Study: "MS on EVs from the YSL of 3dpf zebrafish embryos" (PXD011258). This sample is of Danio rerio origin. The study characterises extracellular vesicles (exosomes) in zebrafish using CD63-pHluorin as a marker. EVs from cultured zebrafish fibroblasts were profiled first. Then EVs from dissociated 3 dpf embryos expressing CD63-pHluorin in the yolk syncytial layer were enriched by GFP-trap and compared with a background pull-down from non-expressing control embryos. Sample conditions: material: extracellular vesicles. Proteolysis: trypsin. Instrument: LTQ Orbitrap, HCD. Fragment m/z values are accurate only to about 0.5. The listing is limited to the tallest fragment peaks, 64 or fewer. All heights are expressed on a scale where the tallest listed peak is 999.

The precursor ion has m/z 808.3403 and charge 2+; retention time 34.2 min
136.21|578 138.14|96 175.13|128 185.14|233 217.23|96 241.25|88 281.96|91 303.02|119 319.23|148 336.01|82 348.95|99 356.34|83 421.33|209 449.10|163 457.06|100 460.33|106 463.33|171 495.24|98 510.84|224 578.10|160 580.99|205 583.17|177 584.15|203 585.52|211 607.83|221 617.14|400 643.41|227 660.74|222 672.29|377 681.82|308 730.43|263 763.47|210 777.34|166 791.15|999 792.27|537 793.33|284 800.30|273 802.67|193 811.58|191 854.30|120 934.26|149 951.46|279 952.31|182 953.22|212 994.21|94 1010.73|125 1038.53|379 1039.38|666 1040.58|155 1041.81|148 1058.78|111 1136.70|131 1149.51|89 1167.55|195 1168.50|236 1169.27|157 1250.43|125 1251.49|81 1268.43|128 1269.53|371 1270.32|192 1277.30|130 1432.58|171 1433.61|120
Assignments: 175.13 [y1+ +R], 791.15 [y6+], 951.46 [y7+ +C[+57.0215]], 1038.53 [y8+ +S], 1167.55 [y9+ +E], 1268.43 [y10+ +T], 185.14 [b2+ +LA], 449.10 [b4+ +YT], 578.10 [b5+ +E], 1149.51 [y9-H2O+], 1250.43 [y10-H2O+], 421.33 [a4+], 136.21 [Imm-Y], 792.27 [y6+ M+1], 952.31 [y7+ M+1], 1251.49 [y10-H2O+ M+1]
First choice: LAYTESC[+57.0215]PEC[+57.0215]TER (99%)
Molecular formula: C65H102N18O26S2; Precursor mass error: +0.4 ppm; Matched intensity: 33%; Backbone bonds with an ion: 7 of 12; Organism: Danio rerio; Precursor neutral mass: 1614.666 Da